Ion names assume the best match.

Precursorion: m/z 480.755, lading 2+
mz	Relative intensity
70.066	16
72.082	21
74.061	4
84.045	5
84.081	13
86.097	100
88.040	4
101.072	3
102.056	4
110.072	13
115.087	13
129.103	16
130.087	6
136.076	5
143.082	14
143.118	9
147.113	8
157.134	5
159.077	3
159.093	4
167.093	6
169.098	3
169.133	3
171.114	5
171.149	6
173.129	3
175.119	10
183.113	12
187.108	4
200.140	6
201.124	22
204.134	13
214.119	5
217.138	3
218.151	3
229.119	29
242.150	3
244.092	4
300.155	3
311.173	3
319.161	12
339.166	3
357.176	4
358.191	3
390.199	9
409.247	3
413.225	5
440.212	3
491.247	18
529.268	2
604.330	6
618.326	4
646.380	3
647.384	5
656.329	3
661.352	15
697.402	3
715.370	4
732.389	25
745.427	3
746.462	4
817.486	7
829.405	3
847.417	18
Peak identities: immonium L/I 86.10, b2 229.12, y8 732.39, a2 201.12, y5 491.25, y9 847.42, y1-H2O 129.10, y7 661.35, immonium K-NH3 84.08, y2 204.13, y3 319.16, int GL-CO 143.12, y4 390.20, y1 147.11, y1-NH3 130.09, y6 604.33, int GL 171.11, y2-NH3 187.11, int DAG 244.09, b4 357.18, immonium T 74.06, immonium D 88.04, b4-H2O 339.17, int AGL 242.15, b3 300.16, y9-H2O 829.41
Likeliest peptide: LDAGLTADGK (confidence 99%)
Mods: none
Molecular formula: C40H69N11O16
Theoretical neutral mass: 959.4924 Da
Backbone bonds with an ion: 9 of 9
Precursor neutral mass: 959.495 Da
Stretches of unproven order: none

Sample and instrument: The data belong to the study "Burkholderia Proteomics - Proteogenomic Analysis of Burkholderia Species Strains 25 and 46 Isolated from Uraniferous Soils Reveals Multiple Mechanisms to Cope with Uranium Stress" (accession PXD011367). The sample originates from Burkholderia sp. H5.7(2011). Digestion enzyme: trypsin. Measured on Q Exactive.